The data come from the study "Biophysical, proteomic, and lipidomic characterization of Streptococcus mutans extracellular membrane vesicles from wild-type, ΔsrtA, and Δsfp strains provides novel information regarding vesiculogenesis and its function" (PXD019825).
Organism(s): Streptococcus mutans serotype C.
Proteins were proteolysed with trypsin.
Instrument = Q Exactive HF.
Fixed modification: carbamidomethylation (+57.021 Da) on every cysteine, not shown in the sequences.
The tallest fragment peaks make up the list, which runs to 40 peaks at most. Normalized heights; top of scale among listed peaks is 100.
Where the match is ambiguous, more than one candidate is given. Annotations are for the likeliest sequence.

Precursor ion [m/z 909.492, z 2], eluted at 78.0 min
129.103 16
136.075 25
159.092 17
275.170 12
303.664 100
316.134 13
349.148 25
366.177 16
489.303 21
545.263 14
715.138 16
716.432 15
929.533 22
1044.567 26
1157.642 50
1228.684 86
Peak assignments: 129.10 = y1-H2O; 136.08 = imm(Y); 275.17 = y2; 349.15 = b3; 489.30 = y4; 716.43 = y6; 929.53 = y8; 1044.57 = y9; 1157.64 = y10; 1228.68 = y11
Shortlist:
1) YGQQLALDNVNLTIQK	99%
Calculated monoisotopic mass: 1816.9683 Da
Order taken from the database: Y1-Q3, Q4-L5, N9-V10, N11-L12, T13-I14, Q15-K16